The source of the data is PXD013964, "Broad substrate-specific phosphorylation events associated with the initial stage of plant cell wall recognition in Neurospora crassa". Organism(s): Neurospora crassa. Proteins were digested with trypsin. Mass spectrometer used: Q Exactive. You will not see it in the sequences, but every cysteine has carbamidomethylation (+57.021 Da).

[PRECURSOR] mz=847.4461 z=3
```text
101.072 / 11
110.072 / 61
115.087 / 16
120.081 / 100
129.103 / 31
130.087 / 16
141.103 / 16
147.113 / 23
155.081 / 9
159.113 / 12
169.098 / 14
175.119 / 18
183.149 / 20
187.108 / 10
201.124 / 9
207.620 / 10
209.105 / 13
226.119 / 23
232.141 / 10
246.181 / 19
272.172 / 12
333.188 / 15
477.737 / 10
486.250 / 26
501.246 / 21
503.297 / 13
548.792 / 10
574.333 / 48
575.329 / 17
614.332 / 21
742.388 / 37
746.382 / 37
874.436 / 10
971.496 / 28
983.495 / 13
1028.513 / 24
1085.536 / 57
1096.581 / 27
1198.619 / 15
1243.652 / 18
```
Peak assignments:
- y1, 175.12
- y2, 232.14
- y3, 333.19
- y5, 503.30
- y6, 574.33
- y8, 746.38
- y9, 874.44
- y10, 971.50
- y10(2+), 486.25
- y11, 1028.51
- y12, 1085.54
- y13, 1198.62
- b2, 201.12
- b4, 501.25
- b5, 614.33
- b6, 742.39
- b9, 983.50
- b10, 1096.58
- b10(2+), 548.79
- b11, 1243.65
- y10-NH3(2+), 477.74
- int GP, 155.08
- int QP, 226.12
- imm. Q, 101.07
- imm. H, 110.07
- imm. F, 120.08
Best match: TVYHIQPSGLFVIGGPQGDAGLTGR
Confidence: 99%
PTMs: none | Calculated monoisotopic mass: 2539.3183 Da | Explained intensity: 75% | Source protein: S-adenosylmethionine synthase (eth-1, P48466) | Location: 239-263 | Organism: Neurospora crassa | Precursor neutral mass: 2539.316 Da | Residues whose order the peaks leave open: T1-V2, Y3-H4, P7-G9, G18-D19, G21-L22